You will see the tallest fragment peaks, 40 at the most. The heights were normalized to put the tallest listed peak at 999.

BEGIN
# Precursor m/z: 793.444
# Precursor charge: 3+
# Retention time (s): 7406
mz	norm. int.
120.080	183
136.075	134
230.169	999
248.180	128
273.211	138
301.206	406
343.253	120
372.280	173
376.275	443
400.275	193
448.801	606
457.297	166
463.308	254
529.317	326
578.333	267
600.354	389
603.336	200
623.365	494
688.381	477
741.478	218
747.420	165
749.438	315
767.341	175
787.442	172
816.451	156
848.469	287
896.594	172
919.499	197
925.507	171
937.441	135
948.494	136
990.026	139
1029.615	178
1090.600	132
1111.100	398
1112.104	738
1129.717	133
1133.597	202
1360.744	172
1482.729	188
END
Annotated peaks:
y1 +K[TMT6plex]	376.275
y3 +YK[TMT6plex]	896.594
y3^2+	448.801
y6^2+ +SFD	623.365
y7 +D	1360.744
y10^2+ +TAV	816.451
y12^2+ +AF	925.507
y13^2+ +E	990.026
b1 +[TMT6plex]-A	301.206
b2 +V	400.275
b3 +E	529.317
b4 +A	600.354
b5 +F	747.420
b6 +T	848.469
b7 +A	919.499
b9 +VD	1133.597
b12 +SFD	1482.729
a1	273.211
a2	372.280
p-H2O^3+	787.442
F immonium	120.080
Y immonium	136.075
whole tag	230.169
Matches:
- [TMT6plex]-AVEAFTAVDSFDYK[TMT6plex]K[TMT6plex]	99%
Chemical formula: C102[13C]12H175N20[15N]3O31
Monoisotopic mass: 2377.3138 Da
Cleavages seen: 11 of 14
Organism: Felis catus
Order taken from the database: S10-D12, Y13-K14

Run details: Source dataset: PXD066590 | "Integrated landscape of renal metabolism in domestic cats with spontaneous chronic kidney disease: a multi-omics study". Organism of origin: Felis catus. Sample conditions: material: kidney cortex. The proteins were cleaved with trypsin. The data come from Orbitrap Fusion Lumos.